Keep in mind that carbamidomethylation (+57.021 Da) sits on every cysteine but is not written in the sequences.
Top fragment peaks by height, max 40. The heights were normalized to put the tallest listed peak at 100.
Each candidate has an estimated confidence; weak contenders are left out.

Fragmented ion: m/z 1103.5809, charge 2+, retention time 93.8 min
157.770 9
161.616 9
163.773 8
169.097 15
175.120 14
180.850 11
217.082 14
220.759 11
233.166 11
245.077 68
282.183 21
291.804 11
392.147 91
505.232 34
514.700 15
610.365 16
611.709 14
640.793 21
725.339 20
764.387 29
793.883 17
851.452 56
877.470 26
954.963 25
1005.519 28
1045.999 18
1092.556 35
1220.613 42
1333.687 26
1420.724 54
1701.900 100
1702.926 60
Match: DEFLPALSLQSGALGGSSESLK (prob. 90%)
Modified residues: none
Theoretical neutral mass: 2205.1165 Da
Error: +13.9 ppm
Bonds covered: 10 of 21
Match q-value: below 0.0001
Protein: Ankyrin-2 (Ank2, Q8C8R3)
Species: Mus musculus
Observed mass: 2205.147 Da
Ions assigned: internal-PA at 169.097, a2 at 217.082, b2 at 245.077, internal-LPA at 282.183, b3 at 392.147, b4 at 505.232, y8 at 764.387, y18^2 at 851.452, y9 at 877.470, y11 at 1005.519, y12 at 1092.556, y13 at 1220.613, y14 at 1333.687, y15 at 1420.724, y18 at 1701.900

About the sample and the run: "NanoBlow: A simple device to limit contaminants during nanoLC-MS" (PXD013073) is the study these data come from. Organism(s): Mus musculus. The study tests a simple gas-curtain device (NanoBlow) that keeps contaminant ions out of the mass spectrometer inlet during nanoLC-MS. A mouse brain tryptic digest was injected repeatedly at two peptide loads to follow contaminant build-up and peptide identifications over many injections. Sample details: material: brain tryptic digest; dose: 100 ng peptide injected. Cleavage enzyme: trypsin. MS2 spectra: HCD, acquired on Q Exactive.